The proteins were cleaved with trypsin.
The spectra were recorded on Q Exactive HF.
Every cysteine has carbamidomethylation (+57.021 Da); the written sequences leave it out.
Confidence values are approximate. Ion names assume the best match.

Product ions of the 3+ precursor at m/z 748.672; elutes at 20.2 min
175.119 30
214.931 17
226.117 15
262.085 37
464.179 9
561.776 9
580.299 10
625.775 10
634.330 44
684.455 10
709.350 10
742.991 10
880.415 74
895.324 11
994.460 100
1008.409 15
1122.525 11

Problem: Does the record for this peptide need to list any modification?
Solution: Yes. On the peptide: oxidation on M3.

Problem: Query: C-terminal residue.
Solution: R = arginine.

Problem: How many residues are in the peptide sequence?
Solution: 18 amino acid residues.

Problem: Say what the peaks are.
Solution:
994.460	y8
880.415	y7
262.085	b2
175.119	y1
1008.409	b8
895.324	b7
580.299	y4
709.350	y5
742.991	precursor-NH3(3+)
625.775	b10(2+)
561.776	y9(2+)

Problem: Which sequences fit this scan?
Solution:
1. TCM[+15.9949]NKDEINKNGNEEYIR (0.99)

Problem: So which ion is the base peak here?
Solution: The ion y8 accounts for m/z 994.460: the last 8 residues (NGNEEYIR), charge 1+.

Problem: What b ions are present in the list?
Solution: b2, b7, b8 and b10.

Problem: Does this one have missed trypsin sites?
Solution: The peptide has 2, after K5 and K10.

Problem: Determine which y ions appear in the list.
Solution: y1, y4, y5, y7, y8 and y9.